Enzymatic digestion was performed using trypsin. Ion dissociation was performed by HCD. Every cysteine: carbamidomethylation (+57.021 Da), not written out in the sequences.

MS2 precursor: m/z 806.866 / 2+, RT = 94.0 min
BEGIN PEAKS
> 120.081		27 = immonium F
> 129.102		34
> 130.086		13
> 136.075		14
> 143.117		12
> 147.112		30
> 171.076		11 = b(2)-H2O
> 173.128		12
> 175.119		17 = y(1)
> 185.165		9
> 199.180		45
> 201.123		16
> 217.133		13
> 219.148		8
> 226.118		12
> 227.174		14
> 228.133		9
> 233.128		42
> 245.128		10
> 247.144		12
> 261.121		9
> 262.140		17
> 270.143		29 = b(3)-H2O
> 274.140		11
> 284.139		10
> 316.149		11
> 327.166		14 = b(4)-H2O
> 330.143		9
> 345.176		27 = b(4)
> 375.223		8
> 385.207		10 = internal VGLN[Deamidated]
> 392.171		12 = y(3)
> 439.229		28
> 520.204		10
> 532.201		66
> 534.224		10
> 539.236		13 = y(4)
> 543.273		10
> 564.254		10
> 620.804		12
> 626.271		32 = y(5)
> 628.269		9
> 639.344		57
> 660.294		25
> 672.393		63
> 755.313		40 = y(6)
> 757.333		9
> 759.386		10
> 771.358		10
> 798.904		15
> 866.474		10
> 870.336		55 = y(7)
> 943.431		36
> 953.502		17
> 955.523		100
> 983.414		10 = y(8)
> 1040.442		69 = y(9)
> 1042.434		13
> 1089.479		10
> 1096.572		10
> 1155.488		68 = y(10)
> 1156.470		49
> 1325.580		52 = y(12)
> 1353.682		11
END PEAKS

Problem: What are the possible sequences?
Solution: {"STVGLN[Deamidated]GLDESFCGR": "near certain"}

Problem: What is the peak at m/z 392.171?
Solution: m/z: 392.171 | Ion: y(3) | Description: the last 3 residues (CGR), charge 1+